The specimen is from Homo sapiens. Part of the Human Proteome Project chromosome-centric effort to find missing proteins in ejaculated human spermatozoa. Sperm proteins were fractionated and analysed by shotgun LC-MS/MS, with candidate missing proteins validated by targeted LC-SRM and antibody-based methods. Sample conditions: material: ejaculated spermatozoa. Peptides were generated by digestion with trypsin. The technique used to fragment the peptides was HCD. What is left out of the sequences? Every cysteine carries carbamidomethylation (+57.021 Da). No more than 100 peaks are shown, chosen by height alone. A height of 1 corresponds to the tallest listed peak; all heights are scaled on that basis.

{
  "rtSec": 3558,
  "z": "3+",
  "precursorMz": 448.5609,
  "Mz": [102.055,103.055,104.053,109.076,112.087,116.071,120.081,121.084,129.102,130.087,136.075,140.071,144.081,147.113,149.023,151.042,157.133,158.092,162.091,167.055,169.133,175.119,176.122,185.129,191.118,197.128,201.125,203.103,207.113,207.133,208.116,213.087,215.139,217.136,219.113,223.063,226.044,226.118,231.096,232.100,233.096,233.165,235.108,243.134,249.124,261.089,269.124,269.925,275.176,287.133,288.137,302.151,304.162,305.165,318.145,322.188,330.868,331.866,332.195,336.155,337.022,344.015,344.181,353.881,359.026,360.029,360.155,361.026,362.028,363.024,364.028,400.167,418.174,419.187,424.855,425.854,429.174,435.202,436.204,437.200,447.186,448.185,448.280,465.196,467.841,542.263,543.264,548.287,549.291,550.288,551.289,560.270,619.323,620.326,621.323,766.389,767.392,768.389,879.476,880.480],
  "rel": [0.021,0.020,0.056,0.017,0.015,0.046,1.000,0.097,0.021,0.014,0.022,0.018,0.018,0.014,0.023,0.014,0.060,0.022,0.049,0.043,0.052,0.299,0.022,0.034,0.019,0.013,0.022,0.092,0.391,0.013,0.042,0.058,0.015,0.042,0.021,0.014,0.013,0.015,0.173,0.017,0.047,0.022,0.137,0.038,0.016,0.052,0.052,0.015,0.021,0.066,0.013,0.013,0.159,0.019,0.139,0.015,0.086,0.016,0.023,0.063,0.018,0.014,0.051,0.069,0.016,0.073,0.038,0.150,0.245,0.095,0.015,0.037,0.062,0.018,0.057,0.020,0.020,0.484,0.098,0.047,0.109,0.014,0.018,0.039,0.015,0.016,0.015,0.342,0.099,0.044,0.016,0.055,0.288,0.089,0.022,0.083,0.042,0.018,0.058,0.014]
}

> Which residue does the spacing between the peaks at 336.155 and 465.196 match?
Spacing 129.041 -> glutamate (E), residue mass 129.043.

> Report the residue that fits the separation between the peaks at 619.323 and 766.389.
Taking the difference yields 147.066, in agreement with phenylalanine (F), residue mass 147.068.

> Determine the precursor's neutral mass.
1342.661 Da; that is (m/z − 1.00728) times 3.

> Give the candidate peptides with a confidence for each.
SFTELFALMER
Confidence in the match: 0.99

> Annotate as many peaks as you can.
102.055 is immonium E, 104.053 is immonium M, 112.087 is immonium R-NH3, 120.081 is immonium F, 121.084 is immonium F isotope, 157.133 is AL-CO internal, 158.092 is y1-NH3, 175.119 is y1, 176.122 is y1 isotope, 185.129 is AL internal, 191.118 is FA-CO internal, 203.103 is TE-CO internal, 207.113 is a2, 208.116 is a2 isotope, 213.087 is TE-H2O internal, 215.139 is EL-CO internal, 219.113 is FA internal, 231.096 is TE internal, 232.100 is TE internal isotope, 233.096 is ME-CO internal, 235.108 is b2, 243.134 is EL internal, 249.124 is FT internal, 261.089 is ME internal, 287.133 is y2-NH3, 288.137 is y2-NH3 isotope, 304.162 is y2, 305.165 is y2 isotope, 318.145 is b3-H2O, 332.195 is LFA internal, 336.155 is b3, 344.181 is TEL internal, 418.174 is y3-NH3, 435.202 is y3, 436.204 is y3 isotope, 437.200 is a4, 465.196 is b4, 548.287 is y4, 549.291 is y4 isotope, 560.270 is b5-H2O, 619.323 is y5, 620.326 is y5 isotope, 621.323 is y5 2nd isotope, 766.389 is y6, 767.392 is y6 isotope, 768.389 is y6 2nd isotope, 879.476 is y7, 880.480 is y7 isotope